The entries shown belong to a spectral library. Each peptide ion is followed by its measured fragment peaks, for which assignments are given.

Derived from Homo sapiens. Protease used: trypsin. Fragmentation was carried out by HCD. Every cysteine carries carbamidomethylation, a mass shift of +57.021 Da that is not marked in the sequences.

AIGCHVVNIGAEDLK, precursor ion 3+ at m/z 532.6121
110.072	31	imm(H)
120.081	25	?
129.103	35	y1-H2O
130.087	18	y1-NH3
136.076	52	?
144.066	9	?
147.113	32	y1
157.134	100	a2
175.120	20	?
185.129	21	b2
185.165	10	?
189.087	10	?
201.124	10	?
249.161	47	?
260.197	38	y2
275.172	9	?
277.155	18	?
355.119	33	internal GCH
373.137	11	internal GAED
454.188	22	internal GCHV
504.269	10	y4
516.319	10	?
525.273	10	?
553.255	14	?
575.307	10	y5
597.832	10	y11 2+
632.327	62	y6
633.322	29	?
633.812	10	?
638.309	14	b6
667.299	12	?
690.825	21	?
706.352	11	y13 2+
716.433	14	?
745.418	11	y7
780.383	10	?
787.469	31	?
851.424	19	b8
859.456	15	y8
958.523	20	y9
Estimated confidence: very strong, 99%

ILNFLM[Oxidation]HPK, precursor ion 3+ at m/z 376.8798
84.045	3	?
84.082	6	imm(K-NH3)
86.097	100	imm(L/I)
87.056	3	imm(N)
88.040	6	?
102.056	3	?
110.072	5	imm(H)
120.081	20	imm(F)
129.103	5	y1-H2O
130.066	2	?
130.087	2	y1-NH3
147.113	5	y1
175.119	5	?
183.113	4	?
199.181	14	a2
211.108	3	?
217.098	2	?
221.104	2	?
226.156	3	y2-H2O
227.177	3	b2
228.135	8	internal LN
233.166	2	?
234.124	11	internal NF-CO
235.125	2	?
244.166	11	y2
262.121	3	internal NF
285.102	3	internal M[Oxidation]H
319.068	2	?
334.188	2	?
375.205	3	internal LNF
381.226	4	y3
394.712	2	y6 2+
451.733	2	y7 2+
464.263	3	y4-CH4SO
528.261	7	y4
577.348	4	y5-CH4SO
641.346	9	y5
724.414	3	y6-CH4SO
788.414	4	y6
798.402	2	?
Estimated confidence: very strong, 99%

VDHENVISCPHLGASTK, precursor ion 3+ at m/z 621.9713
129.103	58	y1-H2O
130.087	48	y1-NH3
133.043	29	imm(C(cam))
147.113	49	y1
157.097	38	?
186.124	26	internal NV-CO
207.125	30	internal PH-CO
214.119	22	internal NV
235.120	35	internal PH
244.094	22	internal EN
248.161	17	y2
253.094	26	internal DH
267.109	26	internal HE
334.151	19	b3-H2O
343.163	18	internal ENV
352.162	54	b3
357.200	23	y7 2+
405.728	40	y8 2+
463.253	56	y5
480.222	17	internal HENV
481.205	28	b4
529.259	19	y10 2+
550.608	60	y15 3+
576.337	60	y6
585.801	20	y11 2+
588.950	21	y16 3+
589.285	27	y16 3+ isotope
595.250	59	b5
615.969	16	precursor-H2O 3+
616.303	24	precursor-NH3 3+
694.317	81	b6
713.396	36	y7
807.402	22	b7
810.451	100	y8
836.499	18	?
837.499	22	?
876.419	15	b8-H2O
970.479	15	y9
1057.513	63	y10
1170.596	24	y11
Estimated confidence: very strong, 99%